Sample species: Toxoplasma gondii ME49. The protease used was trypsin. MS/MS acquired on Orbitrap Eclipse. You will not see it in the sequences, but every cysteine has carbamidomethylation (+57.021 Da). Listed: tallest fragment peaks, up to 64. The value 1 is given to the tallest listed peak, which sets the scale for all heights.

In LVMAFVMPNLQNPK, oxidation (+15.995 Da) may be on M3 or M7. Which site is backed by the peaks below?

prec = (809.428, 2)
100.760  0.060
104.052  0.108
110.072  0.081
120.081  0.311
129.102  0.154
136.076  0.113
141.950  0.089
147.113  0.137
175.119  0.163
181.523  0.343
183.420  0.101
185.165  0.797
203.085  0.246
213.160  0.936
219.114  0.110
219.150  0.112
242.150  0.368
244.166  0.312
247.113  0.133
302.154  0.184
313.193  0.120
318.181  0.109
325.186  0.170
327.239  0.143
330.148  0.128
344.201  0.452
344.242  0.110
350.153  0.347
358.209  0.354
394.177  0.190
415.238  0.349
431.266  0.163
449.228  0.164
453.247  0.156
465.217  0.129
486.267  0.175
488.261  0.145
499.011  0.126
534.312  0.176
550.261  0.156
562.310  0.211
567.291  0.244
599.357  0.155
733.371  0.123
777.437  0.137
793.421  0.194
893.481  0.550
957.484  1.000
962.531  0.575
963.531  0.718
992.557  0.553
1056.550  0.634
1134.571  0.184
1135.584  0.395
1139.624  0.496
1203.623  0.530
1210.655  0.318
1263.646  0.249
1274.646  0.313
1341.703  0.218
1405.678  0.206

The site turns out to be M7: LVMAFVM[Oxidation]PNLQNPK. The signal assigned to y8+ at 957.484, y9+ at 1056.550 and y10+ at 1203.623 is compatible with M7 and not with M3.

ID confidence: 99%
Ion assignments: 957.484 y8+ | 213.160 b2+ | 185.165 a2+ | 1056.550 y9+ | 992.557 y9-CH4SO+ | 893.481 y8-CH4SO+ | 1203.623 y10+ | 1139.624 y10-CH4SO+ | 344.201 b3+ | 242.150 int LQ | 358.209 y3+ | 415.238 b4+ | 350.153 int MAF | 1210.655 y11-CH4SO+ | 1274.646 y11+ | 244.166 y2+ | 120.081 imm(F) | 203.085 int MA | 567.291 int PNLQN | 1341.703 y12-CH4SO+ | 562.310 b5+ | 793.421 y7-NH3+ | 394.177 int FVM[Oxidation] | 302.154 int VMA | 534.312 a5+ | 486.267 y4+ | 325.186 int PNL | 453.247 int PNLQ | 599.357 y5+ | 129.102 y1-H2O+ | 147.113 y1+ | 247.113 int VM[Oxidation] | 465.217 int AFVM[Oxidation] | 219.114 int AF | 318.181 int AFV | 104.052 imm(M)